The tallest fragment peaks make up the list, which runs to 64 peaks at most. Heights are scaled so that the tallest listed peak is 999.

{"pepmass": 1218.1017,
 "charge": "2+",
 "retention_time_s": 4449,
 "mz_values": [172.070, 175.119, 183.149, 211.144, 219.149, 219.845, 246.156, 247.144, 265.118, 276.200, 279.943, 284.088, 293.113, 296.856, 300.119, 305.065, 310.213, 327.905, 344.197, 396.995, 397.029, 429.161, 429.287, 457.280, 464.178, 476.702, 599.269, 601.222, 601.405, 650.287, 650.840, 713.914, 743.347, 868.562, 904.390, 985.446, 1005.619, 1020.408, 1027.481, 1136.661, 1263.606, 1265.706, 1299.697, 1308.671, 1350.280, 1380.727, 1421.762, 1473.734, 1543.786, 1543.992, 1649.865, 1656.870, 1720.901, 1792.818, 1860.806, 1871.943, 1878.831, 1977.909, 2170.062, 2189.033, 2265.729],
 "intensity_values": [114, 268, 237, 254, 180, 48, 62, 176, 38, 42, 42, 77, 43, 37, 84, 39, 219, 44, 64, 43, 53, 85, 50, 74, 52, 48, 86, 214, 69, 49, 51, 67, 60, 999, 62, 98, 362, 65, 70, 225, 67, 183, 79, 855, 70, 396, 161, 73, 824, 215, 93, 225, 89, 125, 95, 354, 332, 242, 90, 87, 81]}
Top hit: GNEYVSELYDEMHPAVLSLIR (0.99)
Calculated mass: 2434.1839 Da; Mass error: +2.0 ppm; Intensity explained: 39%; Bonds covered: 11 of 20; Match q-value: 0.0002; Protein match: Phosphoenolpyruvate-protein phosphotransferase (ptsI, A0A0B7GSZ7); Protein positions: 468-488; Residues whose order the peaks leave open: G1-N2, E3-Y4, V5-E7, P14-V16, L17-I20
Fragment ions: 172.070 = b2, 175.119 = y1, 284.088 = b3-17, 464.178 = b4, 601.405 = y5, 868.562 = y8, 1005.619 = y9, 1136.661 = y10, 1265.706 = y11, 1380.727 = y12, 1543.786 = y13, 1656.870 = y14

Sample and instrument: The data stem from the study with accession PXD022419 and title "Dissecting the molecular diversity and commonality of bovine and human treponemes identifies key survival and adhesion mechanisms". The sample: organism: Treponema phagedenis; material: cell pellet. Cleavage enzyme: trypsin. Data acquired on Q Exactive.